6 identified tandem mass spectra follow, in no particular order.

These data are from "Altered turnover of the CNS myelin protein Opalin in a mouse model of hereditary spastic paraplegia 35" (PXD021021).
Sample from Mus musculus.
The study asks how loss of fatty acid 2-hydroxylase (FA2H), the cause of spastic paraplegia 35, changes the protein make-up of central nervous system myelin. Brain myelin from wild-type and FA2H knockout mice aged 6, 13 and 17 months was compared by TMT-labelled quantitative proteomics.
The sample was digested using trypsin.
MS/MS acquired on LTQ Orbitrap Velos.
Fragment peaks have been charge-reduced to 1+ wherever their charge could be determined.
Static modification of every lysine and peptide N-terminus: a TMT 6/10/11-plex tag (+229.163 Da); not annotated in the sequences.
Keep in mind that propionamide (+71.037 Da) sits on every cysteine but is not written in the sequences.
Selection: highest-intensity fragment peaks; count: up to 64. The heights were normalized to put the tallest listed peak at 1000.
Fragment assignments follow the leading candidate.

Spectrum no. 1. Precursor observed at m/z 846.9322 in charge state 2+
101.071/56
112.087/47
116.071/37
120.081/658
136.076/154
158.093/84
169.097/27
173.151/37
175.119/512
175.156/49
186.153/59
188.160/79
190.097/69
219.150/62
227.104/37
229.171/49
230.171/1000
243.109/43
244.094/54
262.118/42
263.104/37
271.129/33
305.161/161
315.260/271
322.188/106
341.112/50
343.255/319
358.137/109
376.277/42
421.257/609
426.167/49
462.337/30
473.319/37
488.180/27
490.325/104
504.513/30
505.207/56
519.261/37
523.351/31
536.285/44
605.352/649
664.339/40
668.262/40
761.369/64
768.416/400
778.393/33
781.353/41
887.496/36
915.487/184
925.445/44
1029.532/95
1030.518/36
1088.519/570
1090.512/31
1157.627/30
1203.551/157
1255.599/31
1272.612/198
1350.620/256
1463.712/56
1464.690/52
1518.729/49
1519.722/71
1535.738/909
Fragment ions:
- imm. Q, 101.071
- imm. R-NH3, 112.087
- imm. F, 120.081
- imm. Y, 136.076
- y1-NH3, 158.093
- y1, 175.119
- cleaved tag, 230.171
- int NQ, 243.109
- int QD, 244.094
- int FN, 262.118
- int FD, 263.104
- y2-NH3, 305.161
- a1, 315.260
- y2, 322.188
- b1, 343.255
- int NQD, 358.137
- y3, 421.257
- int FDY, 426.167
- a2, 462.337
- b2, 490.325
- int FNQD, 505.207
- y4-NH3, 519.261
- y4, 536.285
- b3, 605.352
- y5, 664.339
- y6-NH3, 761.369
- b4, 768.416
- y6, 778.393
- b5, 915.487
- y7, 925.445
- b6, 1029.532
- y8, 1088.519
- y9, 1203.551
- b8-NH3, 1255.599
- b8, 1272.612
- y10, 1350.620
- b10, 1518.729
- b10 13C, 1519.722
Proposed sequence: LFDYFNQDVFR - confident, 99%
Elemental formula: C78[13C]4H114N17[15N]O21
Share of listed intensity explained: 79%
Backbone bonds with an ion: 10 of 10
From protein: Inositol polyphosphate-5-phosphatase A (Inpp5a, Q7TNC9)
Location: 285-295
Protein's organism: Mus musculus

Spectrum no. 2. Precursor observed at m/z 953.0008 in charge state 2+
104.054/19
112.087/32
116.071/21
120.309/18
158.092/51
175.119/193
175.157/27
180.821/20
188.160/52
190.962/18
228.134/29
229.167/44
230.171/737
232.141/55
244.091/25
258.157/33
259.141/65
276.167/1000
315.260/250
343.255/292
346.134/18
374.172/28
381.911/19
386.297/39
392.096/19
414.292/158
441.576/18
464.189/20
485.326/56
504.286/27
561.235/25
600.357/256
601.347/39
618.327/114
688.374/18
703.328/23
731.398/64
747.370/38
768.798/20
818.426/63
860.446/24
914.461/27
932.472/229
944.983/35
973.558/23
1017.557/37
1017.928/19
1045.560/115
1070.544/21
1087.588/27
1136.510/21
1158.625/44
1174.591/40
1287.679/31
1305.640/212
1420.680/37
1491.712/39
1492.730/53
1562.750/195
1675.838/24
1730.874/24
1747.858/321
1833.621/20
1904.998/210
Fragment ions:
- imm. M, 104.054
- imm. R-NH3, 112.087
- y1-NH3, 158.092
- y1, 175.119
- int NL, 228.134
- cleaved tag, 230.171
- int EN, 244.091
- y2-H2O, 258.157
- y2-NH3, 259.141
- y2, 276.167
- a1, 315.260
- b1, 343.255
- y3-NH3, 374.172
- a2, 386.297
- b2, 414.292
- b3, 485.326
- y4, 504.286
- b4, 600.357
- y5, 618.327
- b5, 731.398
- y6, 747.370
- b6, 818.426
- y7, 860.446
- b7-H2O, 914.461
- b7, 932.472
- a8, 1017.557
- b8, 1045.560
- y9-NH3, 1070.544
- y9, 1087.588
- b9, 1158.625
- y10, 1174.591
- b10, 1287.679
- y11, 1305.640
- y12, 1420.680
- y13, 1491.712
- y14, 1562.750
- b14, 1730.874
- p, 1904.998
Proposed sequence: IAADMSNLIENLDTR - confident, 99%
Elemental formula: C77[13C]4H138N21[15N]O28S
Share of listed intensity explained: 83%
Backbone bonds with an ion: 13 of 14
From protein: Phospholipase D1 (Pld1, Q9Z280)
Location: 17-31
Protein's organism: Mus musculus

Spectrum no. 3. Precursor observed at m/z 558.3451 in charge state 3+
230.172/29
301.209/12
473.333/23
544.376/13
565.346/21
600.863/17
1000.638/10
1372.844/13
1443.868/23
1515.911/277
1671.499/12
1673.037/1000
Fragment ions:
- cleaved tag, 230.172
- b1, 301.209
- y2, 473.333
- y3, 544.376
- b7(2+), 565.346
- b8(2+), 600.863
- b6, 1000.638
- y9, 1372.844
Proposed sequence: AAAAKEEAPK - probable, 90%
Elemental formula: C66[13C]12H132N15[15N]3O21
Share of listed intensity explained: 10%
Backbone bonds with an ion: 4 of 9
From protein: Brain acid soluble protein 1 (Basp1, Q91XV3)
Location: 77-86
Protein's organism: Mus musculus

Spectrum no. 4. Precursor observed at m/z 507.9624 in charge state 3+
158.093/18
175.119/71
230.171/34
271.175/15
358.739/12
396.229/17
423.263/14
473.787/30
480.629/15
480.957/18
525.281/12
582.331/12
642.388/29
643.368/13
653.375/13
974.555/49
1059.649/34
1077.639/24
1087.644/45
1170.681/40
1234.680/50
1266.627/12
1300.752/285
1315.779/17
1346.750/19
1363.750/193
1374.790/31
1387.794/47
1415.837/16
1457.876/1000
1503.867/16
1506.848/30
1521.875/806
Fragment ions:
- y1-NH3, 158.093
- y1, 175.119
- cleaved tag, 230.171
- y2-NH3, 271.175
- b2(2+), 358.739
- b3(2+), 423.263
- y7(2+), 582.331
- b4, 974.555
- a5, 1059.649
- b5, 1087.644
- b6-CH4SO, 1170.681
- b6, 1234.680
- p, 1521.875
Proposed sequence: EKEELM(ox)LR - probable, 90%
Elemental formula: C60[13C]8H118N14[15N]2O20S
Share of listed intensity explained: 39%
Backbone bonds with an ion: 7 of 7
From protein: Ezrin (Ezr, P26040)
Location: 343-350
Protein's organism: Mus musculus

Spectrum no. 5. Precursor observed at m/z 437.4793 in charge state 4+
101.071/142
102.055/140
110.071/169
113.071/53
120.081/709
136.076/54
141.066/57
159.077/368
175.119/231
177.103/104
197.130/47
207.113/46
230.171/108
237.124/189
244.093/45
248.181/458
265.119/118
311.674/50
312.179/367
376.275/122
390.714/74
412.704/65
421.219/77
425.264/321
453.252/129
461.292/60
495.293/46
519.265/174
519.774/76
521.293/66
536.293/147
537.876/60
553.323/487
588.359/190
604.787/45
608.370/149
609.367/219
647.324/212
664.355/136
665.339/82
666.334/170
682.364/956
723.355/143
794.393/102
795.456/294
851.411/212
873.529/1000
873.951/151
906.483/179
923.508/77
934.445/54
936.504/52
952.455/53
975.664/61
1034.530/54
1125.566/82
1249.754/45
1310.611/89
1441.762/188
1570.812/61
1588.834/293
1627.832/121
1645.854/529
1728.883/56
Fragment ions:
- imm. Q, 101.071
- imm. E, 102.055
- imm. H, 110.071
- imm. F, 120.081
- y1, 175.119
- cleaved tag, 230.171
- y2, 312.179
- y3, 425.264
- y7-H2O(2+), 453.252
- y8(2+), 519.774
- y4-NH3, 536.293
- y4, 553.323
- y5-H2O, 664.355
- y5-NH3, 665.339
- y5, 682.364
- y6, 795.456
- p(2+), 873.951
- y7-NH3, 906.483
- y7, 923.508
- b7-H2O, 934.445
- b7, 952.455
- y9, 1125.566
Proposed sequence: TGFSSDQIEQLHR - confident, 99%
Elemental formula: C72[13C]4H120N21[15N]O25
Share of listed intensity explained: 45%
Backbone bonds with an ion: 9 of 12
From protein: Calcineurin B homologous protein 3 (Tesc, Q9JKL5)
Location: 18-30
Protein's organism: Mus musculus

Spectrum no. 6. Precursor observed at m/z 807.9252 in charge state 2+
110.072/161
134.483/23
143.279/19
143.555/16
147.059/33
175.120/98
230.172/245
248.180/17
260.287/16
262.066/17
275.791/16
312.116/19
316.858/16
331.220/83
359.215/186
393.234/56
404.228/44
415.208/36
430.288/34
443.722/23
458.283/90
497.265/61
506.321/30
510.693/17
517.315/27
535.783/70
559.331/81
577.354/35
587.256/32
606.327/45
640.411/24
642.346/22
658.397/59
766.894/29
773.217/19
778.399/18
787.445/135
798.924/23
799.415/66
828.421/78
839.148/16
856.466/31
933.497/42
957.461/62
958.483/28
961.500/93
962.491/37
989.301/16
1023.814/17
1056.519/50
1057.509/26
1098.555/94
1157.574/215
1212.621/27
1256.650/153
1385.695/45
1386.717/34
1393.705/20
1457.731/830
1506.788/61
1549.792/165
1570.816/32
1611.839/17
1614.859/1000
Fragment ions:
- imm. H, 110.072
- y1, 175.120
- cleaved tag, 230.172
- a1, 331.220
- b1, 359.215
- y4, 404.228
- a2, 430.288
- b2, 458.283
- y5, 517.315
- b3, 559.331
- b8(2+), 606.327
- b4, 658.397
- b5, 787.445
- p-H2O(2+), 798.924
- p-NH3(2+), 799.415
- y7, 828.421
- a6, 933.497
- y8, 957.461
- b6, 961.500
- y9, 1056.519
- b7, 1098.555
- y10, 1157.574
- y11, 1256.650
- p, 1614.859
Proposed sequence: EVTVECHIAGTR - confident, 99%
Elemental formula: C65[13C]4H116N19[15N]O22S
Share of listed intensity explained: 60%
Backbone bonds with an ion: 9 of 11
From protein: Sodium/potassium-transporting ATPase subunit beta-3 (Atp1b3, P97370)
Location: 244-255
Protein's organism: Mus musculus